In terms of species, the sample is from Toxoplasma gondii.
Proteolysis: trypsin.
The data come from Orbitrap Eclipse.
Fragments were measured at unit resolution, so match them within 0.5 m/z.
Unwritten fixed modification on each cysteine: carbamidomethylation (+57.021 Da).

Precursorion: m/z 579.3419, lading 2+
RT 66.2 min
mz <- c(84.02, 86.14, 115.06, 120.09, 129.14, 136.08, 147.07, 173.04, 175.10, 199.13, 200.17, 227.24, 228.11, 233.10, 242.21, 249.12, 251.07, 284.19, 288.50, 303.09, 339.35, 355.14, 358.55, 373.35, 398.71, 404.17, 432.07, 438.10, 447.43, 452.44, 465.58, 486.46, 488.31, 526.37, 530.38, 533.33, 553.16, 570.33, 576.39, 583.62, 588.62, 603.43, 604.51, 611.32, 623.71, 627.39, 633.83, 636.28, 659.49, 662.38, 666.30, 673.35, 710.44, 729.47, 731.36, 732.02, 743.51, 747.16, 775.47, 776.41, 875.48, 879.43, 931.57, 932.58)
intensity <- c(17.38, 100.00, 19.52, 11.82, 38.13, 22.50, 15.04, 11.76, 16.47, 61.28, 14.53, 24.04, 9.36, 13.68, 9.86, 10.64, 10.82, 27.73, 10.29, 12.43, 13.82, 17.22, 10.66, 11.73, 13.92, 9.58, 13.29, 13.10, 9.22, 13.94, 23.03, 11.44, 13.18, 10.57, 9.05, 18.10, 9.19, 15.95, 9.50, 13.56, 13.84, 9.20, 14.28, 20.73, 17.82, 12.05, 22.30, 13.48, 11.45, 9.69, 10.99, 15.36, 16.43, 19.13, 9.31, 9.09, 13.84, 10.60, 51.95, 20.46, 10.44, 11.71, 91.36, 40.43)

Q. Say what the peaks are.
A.
| m/z | ion |
|---|---|
| 931.57 | y9 |
| 199.13 | a2 |
| 775.47 | y7 |
| 932.58 | y9 13C |
| 129.14 | y1-H2O |
| 284.19 | b3 |
| 227.24 | b2 |
| 776.41 | y7 13C |
| 533.33 | y5 |
| 570.33 | prec-H2O(2+) |
| 147.07 | y1 |
| 662.38 | y6 |
| 404.17 | y4 |

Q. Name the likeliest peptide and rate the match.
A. LLGVLEETVGK
Conf.: 0.99
Lower-ranked matches: none close

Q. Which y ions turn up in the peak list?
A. y1, y4, y5, y6, y7 and y9.

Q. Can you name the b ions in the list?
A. b2 and b3.

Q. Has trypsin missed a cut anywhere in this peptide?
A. Count: 0.

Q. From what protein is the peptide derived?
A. Cyclic nucleotide-binding domain-containing protein (TGME49_295850, A0A125YQM1), residues 1115 to 1125.